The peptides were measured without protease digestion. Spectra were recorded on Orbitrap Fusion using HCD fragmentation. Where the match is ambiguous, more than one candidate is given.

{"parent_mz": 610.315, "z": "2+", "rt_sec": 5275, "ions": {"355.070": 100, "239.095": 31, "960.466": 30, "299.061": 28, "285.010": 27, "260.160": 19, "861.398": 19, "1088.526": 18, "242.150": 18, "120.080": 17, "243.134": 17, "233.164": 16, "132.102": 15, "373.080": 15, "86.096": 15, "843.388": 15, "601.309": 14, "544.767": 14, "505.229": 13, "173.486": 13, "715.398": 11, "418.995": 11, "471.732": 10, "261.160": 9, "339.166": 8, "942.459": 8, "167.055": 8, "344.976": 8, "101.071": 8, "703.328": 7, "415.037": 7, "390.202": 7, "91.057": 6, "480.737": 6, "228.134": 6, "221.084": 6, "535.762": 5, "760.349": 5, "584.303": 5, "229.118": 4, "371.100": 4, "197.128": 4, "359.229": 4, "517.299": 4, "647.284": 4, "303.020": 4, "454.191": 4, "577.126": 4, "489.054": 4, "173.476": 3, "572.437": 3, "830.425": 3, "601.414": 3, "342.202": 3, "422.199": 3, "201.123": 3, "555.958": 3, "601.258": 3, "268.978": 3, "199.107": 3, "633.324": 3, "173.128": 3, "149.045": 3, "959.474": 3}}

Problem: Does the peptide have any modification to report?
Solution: No, none to report.

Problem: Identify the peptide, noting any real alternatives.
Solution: FLEDPTGTVQL (confidence 0.99)

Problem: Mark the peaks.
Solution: [(132.102, "y(1)"), (260.160, "y(2)"), (359.229, "y(3)"), (517.299, "y(5)"), (715.398, "y(7)"), (830.425, "y(8)"), (959.474, "y(9)"), (261.160, "b(2)"), (390.202, "b(3)"), (505.229, "b(4)"), (703.328, "b(6)"), (760.349, "b(7)"), (861.398, "b(8)"), (960.466, "b(9)"), (1088.526, "b(10)"), (242.150, "y(2)-H2O"), (243.134, "y(2)-NH3"), (342.202, "y(3)-NH3"), (843.388, "b(8)-H2O"), (942.459, "b(9)-H2O"), (233.164, "a(2)"), (601.309, "p-H2O 2+"), (173.128, "internal TV-CO"), (199.107, "internal PT"), (201.123, "internal TV"), (228.134, "internal VQ"), (584.303, "internal PTGTVQ"), (86.096, "Imm-L/I"), (101.071, "Imm-Q"), (120.080, "Imm-F")]

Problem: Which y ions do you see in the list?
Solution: y1, y2, y3, y5, y7, y8 and y9.

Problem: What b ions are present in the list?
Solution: b2, b3, b4, b6, b7, b8, b9 and b10.

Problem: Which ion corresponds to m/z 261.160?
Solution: m/z 261.160 corresponds to b(2), i.e. the first 2 residues (FL), charge 1+.